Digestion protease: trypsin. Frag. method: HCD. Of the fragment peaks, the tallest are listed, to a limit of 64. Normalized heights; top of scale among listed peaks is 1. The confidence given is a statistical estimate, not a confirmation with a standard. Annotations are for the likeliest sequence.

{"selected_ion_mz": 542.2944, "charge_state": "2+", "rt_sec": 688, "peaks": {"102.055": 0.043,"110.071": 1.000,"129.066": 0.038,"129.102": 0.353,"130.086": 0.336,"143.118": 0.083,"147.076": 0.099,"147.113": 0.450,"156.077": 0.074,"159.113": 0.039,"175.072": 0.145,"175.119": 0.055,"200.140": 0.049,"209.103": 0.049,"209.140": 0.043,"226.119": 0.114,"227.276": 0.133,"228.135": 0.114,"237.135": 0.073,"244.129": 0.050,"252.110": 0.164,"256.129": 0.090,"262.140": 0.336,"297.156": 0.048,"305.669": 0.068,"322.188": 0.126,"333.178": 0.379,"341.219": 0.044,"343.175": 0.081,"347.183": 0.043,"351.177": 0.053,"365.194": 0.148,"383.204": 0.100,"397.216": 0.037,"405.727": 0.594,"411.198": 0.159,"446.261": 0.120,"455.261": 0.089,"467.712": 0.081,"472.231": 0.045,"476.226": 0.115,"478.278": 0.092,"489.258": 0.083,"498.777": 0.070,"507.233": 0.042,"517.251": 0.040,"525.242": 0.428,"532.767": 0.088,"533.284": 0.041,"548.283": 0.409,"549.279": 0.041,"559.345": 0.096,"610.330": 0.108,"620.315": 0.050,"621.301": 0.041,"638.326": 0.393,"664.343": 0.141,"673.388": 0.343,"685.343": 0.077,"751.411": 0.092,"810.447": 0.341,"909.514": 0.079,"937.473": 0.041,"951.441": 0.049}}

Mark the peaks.
y(1) +K at 147.11 | y(2) +D at 262.14 | y(3) +A at 333.18 | y(4) +I at 446.26 | y(5) +I at 559.35 | y(6) +N at 673.39 | y(7) +H at 810.45 | y(7)^2 at 405.73 | y(8) +V at 909.51 | y(8)^2 at 455.26 | y(9)^2 +S at 498.78 | b(2) +SS at 175.07 | b(4) +VH at 411.20 | b(5) +N at 525.24 | b(6) +I at 638.33 | b(7) +I at 751.41 | b(9) +AD at 937.47 | y(1)-H2O at 129.10 | y(1)-NH3 at 130.09 | y(2)-H2O at 244.13 | y(7)-NH3^2 at 397.22 | b(3)-H2O at 256.13 | b(5)-H2O at 507.23 | b(6)-H2O at 620.32 | b(6)-NH3 at 621.30 | a(2) at 147.08 | a(4) at 383.20 | a(6) at 610.33 | precursor-H2O^2 at 533.28 | internal-NI-CO at 200.14 | internal-VH-CO at 209.14 | internal-NI at 228.14 | internal-VH at 237.14 | internal-HN at 252.11 | internal-NII at 341.22 | internal-VHN at 351.18 | internal-HNI at 365.19 | internal-HNII at 478.28 | immonium H at 110.07

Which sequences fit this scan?
SSVHNIIADK (99%)

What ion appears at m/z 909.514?
Ion y(8) is the peak at m/z 909.514: the last 8 residues (VHNIIADK), charge 1+.